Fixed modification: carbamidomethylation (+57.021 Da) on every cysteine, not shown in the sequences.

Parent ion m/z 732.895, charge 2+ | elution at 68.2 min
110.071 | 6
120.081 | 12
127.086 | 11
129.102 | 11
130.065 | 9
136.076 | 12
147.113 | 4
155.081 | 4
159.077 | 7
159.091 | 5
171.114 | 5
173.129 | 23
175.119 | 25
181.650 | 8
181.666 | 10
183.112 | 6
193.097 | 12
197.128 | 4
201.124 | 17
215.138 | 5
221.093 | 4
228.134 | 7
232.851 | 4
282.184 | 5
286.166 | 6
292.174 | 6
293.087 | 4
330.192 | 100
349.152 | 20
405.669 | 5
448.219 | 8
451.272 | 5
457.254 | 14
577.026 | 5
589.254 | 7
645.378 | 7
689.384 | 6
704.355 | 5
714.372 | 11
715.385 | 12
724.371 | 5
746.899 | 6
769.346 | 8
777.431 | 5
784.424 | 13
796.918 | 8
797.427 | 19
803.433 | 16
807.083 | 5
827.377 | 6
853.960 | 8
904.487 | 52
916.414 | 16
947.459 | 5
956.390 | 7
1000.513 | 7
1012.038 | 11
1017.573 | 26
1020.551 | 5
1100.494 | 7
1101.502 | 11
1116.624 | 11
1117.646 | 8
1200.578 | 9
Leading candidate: GYQVITASTGAGALR [very high, 99%]
Chemical formula: C63H105N19O21 | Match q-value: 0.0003 | From protein: Transcriptional regulatory protein KdpE (kdpE, P9WGN1) | Measured neutral mass: 1463.775 Da
Matched peaks:
- y10, 904.487
- y11, 1017.573
- y1, 175.119
- b3, 349.152
- y9, 803.433
- a2, 193.097
- imm(Y), 136.076
- b7-H2O, 715.385
- b4, 448.219
- b2, 221.093

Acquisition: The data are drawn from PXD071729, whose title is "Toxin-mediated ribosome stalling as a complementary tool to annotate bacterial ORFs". Source species: Mycobacterium tuberculosis H37Rv. Protein cleavage by trypsin. Measured on Orbitrap Eclipse.